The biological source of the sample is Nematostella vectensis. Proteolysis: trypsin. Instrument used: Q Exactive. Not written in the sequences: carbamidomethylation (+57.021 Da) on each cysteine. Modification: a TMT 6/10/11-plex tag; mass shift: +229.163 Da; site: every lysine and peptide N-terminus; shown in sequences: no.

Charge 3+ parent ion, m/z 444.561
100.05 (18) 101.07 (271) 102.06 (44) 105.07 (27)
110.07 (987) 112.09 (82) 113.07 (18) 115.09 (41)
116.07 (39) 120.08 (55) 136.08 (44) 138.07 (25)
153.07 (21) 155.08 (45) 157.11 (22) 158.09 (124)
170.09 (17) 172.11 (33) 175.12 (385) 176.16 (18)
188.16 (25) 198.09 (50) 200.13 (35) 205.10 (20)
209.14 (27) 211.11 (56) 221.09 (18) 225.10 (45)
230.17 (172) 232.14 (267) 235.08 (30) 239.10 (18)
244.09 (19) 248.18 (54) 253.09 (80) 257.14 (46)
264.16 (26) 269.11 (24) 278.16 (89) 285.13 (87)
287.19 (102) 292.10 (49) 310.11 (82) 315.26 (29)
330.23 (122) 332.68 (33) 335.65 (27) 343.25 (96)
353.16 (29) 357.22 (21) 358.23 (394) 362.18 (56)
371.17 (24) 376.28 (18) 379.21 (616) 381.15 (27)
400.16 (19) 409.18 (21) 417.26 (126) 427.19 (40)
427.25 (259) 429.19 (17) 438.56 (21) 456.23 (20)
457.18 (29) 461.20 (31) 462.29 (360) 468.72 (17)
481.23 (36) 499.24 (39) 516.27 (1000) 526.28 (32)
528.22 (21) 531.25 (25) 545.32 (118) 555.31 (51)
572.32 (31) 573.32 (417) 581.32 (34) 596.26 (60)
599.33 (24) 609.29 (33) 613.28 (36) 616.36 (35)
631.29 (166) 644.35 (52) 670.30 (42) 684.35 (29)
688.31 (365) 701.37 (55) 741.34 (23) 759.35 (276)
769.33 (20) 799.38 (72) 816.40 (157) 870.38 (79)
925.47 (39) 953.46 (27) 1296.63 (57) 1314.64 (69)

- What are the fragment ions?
  175.12 = y1, 232.14 = y2, 379.21 = y3, 516.27 = y4, 631.29 = y5, 688.31 = y6, 759.35 = y7, 287.19 = b1, 358.23 = b2, 573.32 = b4, 644.35 = b5, 701.37 = b6, 816.40 = b7, 953.46 = b8, 157.11 = y1-H2O, 158.09 = y1-NH3, 362.18 = y3-NH3, 499.24 = y4-NH3, 613.28 = y5-H2O, 670.30 = y6-H2O, 335.65 = y6-H2O^2, 741.34 = y7-H2O, 371.17 = y7-H2O^2, 870.38 = y8-NH3, 427.25 = b3-H2O, 555.31 = b4-H2O, 684.35 = b6-NH3, 799.38 = b7-NH3, 468.72 = b8-NH3^2, 330.23 = a2, 417.26 = a3, 545.32 = a4, 616.36 = a5, 925.47 = a8, 438.56 = prec-H2O^3, 205.10 = FG internal, 225.10 = DH-CO internal, 244.09 = AGD internal, 253.09 = DH internal, 257.14 = HF-CO internal, 285.13 = HF internal, 310.11 = GDH internal, 381.15 = AGDH internal, 400.16 = DHF internal, 457.18 = GDHF internal, 101.07 = imm Q, 110.07 = imm H, 112.09 = imm R-NH3, 120.08 = imm F, 230.17 = intact tag

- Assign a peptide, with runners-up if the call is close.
  1. GASQAGDHFGR: high, 99%

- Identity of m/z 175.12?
  The signal at m/z 175.12 is annotated y1: the last residue (R), charge 1+.

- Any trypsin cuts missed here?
  No missed cleavages.

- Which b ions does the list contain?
  b1, b2, b4, b5, b6, b7 and b8.

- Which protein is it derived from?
  Transgelin (NEMVEDRAFT_v1g161196, A7RPC0), residues 174 to 184.